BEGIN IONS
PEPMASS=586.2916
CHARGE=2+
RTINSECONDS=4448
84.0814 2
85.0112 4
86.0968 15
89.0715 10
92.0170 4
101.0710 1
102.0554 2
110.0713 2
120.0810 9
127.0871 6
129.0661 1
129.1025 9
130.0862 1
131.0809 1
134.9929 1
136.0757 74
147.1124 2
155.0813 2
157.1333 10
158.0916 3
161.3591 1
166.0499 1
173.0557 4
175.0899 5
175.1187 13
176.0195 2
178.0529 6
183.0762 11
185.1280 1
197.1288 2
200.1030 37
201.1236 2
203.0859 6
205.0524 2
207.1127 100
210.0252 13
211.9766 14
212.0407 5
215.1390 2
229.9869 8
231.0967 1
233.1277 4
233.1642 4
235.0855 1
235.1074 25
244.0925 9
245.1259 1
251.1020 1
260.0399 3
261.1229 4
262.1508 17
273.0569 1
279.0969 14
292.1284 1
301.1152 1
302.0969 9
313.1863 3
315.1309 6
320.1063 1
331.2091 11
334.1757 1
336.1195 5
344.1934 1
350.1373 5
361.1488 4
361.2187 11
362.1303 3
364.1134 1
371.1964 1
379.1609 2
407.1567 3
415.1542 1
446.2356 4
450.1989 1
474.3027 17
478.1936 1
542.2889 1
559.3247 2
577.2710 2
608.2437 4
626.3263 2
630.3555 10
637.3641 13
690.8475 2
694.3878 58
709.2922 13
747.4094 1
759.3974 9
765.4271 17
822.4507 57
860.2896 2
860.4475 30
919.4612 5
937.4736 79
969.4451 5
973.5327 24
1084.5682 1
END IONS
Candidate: AYDGAGYLVSR (0.99)
Modified residues: none
Formula: C52H78N14O17
Precursor error: +1.5 ppm
Share of listed intensity explained: 61%
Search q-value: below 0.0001
Protein match: 5-oxoprolinase subunit A 2 (pxpA2, Q9I203)
Stretches of unproven order: A1-Y2
Fragment annotation: imm L/I 86.0968, internal GA-CO 101.0710, internal GA 129.0661, imm Y 136.0757, y1-NH3 158.0916, internal DG 173.0557, y1 175.1187, a2 207.1127, b2 235.1074, internal DGA 244.0925, y2-NH3 245.1259, internal YD-CO 251.1020, y2 262.1508, internal YD 279.0969, internal AGY 292.1284, internal DGAG 301.1152, internal GYL 334.1757, internal YDG 336.1195, y3-NH3 344.1934, b3 350.1373, y3 361.2187, a4 379.1609, b4 407.1567, a5 450.1989, y4 474.3027, b5 478.1936, y5 637.3641, y6 694.3878, y7-H2O 747.4094, y7 765.4271, y8 822.4507, y9-H2O 919.4612, y9 937.4736
Probable second peptide in the scan: AQITEAIDGVR (2+), giving b2 200.1030, b3 313.1863, y3 331.2091, y4 446.2356, y6 630.3555, y7 759.3974, y8 860.4475, y9 973.5327

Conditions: The specimen is from Pseudomonas aeruginosa PAO1. Sample details: strain: PAO1; material: cell lysate; medium: iron-starvation medium. enzyme=trypsin. The spectra were recorded on Q Exactive.